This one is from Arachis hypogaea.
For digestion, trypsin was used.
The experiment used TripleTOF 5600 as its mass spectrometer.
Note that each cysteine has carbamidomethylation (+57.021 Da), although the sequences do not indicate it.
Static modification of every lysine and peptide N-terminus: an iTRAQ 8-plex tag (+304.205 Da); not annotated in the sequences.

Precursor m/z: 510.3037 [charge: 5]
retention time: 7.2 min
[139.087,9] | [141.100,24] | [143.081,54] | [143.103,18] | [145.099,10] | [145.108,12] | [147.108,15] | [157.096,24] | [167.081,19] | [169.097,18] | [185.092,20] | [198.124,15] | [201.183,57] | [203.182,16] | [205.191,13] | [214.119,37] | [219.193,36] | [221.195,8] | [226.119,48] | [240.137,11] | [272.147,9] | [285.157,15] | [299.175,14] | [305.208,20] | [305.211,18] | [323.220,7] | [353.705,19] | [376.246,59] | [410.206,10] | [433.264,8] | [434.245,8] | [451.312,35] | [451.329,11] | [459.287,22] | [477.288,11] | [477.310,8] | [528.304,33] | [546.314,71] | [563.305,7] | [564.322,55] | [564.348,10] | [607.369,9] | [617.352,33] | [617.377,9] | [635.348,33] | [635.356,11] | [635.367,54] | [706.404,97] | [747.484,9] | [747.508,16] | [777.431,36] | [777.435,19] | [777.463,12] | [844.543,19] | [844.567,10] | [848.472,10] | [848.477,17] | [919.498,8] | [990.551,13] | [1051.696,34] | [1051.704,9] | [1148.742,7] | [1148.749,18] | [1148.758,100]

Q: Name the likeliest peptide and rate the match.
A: ATSAAAAAAPSPQPPAKK
Chance of being right: 99%

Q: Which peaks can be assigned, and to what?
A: y5 (1148.76), b5 (706.40), b3-H2O (546.31), b1 (376.25), b3 (564.32), internal AA (143.08), b4 (635.37), internal PQ (226.12), internal AAA (214.12), y1 (451.31), b4-H2O (617.35), internal PS-CO (157.10), internal AP-CO (141.10), b2-H2O (459.29), internal PS (185.09), internal PS-H2O (167.08), b6 (777.44), cleaved tag (305.21), internal AP (169.10), b7 (848.48), internal PQ-CO (198.12), internal AAAA (285.16), b9 (990.55), b2 (477.29), a4 (607.37), y4 (1051.70), b8 (919.50)

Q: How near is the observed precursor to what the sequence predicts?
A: Calculated m/z: 510.3062; error: -5.0 ppm.

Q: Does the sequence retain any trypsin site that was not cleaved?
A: Yes; the enzyme missed 1, after K17.

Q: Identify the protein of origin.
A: ATP synthase subunit beta (Ahy_B09g099922, A0A444XW75), residues 54 to 71; it is shared, with other genes numbering 1.